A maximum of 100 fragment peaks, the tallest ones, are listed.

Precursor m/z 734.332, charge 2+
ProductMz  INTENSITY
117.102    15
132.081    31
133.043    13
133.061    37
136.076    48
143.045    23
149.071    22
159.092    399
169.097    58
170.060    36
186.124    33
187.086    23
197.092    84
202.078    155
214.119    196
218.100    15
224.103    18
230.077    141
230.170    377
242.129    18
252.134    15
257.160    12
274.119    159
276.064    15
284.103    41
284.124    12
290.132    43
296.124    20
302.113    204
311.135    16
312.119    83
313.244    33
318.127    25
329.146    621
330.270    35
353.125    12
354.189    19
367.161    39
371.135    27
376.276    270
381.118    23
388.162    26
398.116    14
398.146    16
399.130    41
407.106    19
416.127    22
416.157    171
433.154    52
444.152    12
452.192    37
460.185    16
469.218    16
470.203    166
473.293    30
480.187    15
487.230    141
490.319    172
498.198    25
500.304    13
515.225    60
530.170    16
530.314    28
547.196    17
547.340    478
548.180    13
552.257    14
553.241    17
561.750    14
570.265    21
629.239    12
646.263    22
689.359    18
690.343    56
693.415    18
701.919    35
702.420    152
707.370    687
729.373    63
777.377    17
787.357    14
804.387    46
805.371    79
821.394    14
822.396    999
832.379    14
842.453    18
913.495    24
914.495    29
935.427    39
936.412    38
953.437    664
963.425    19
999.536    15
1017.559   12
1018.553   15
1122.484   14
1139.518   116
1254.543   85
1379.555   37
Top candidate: VNDWMDC[Carbamidomethyl]GNK[TMT6plex] [confident, 99%]
Monoisotopic mass: 1466.6485 Da; Share of listed intensity explained: 80%; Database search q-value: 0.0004; Neutral mass: 1466.649 Da; Order not shown by the fragments: V1-N2
Assigned peaks: {"133.043": "Imm-C(cam)", "159.092": "Imm-W", "186.124": "a2", "197.092": "b2-NH3", "214.119": "b2", "230.077": "ND internal", "230.170": "whole tag", "274.119": "DW-CO internal", "276.064": "DC[Carbamidomethyl] internal", "290.132": "WM-CO internal", "302.113": "DW internal", "311.135": "b3-H2O", "312.119": "b3-NH3", "318.127": "WM internal", "329.146": "b3", "376.276": "y1", "407.106": "MDC[Carbamidomethyl] internal", "416.157": "NDW internal", "433.154": "DWM internal", "473.293": "y2-NH3", "487.230": "a4", "490.319": "y2", "498.198": "b4-NH3", "515.225": "b4", "530.314": "y3-NH3", "547.196": "NDWM internal", "547.340": "y3", "548.180": "DWMD internal", "561.750": "y7-NH3^2+", "570.265": "y7^2+", "629.239": "b5-NH3", "646.263": "b5", "689.359": "y4-H2O", "690.343": "y4-NH3", "707.370": "y4", "804.387": "y5-H2O", "805.371": "y5-NH3", "822.396": "y5", "935.427": "y6-H2O", "936.412": "y6-NH3", "953.437": "y6", "1122.484": "y7-NH3", "1139.518": "y7", "1254.543": "y8"}

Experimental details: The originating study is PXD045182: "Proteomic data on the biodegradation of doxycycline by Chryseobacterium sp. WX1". Organism(s): Chryseobacterium sp. P567. Conditions of this sample: strain: WX1; material: cells; time: 24 h; medium: doxycycline degradation medium. The peptides result from digestion with trypsin. Setup: Orbitrap Exploris 480, HCD.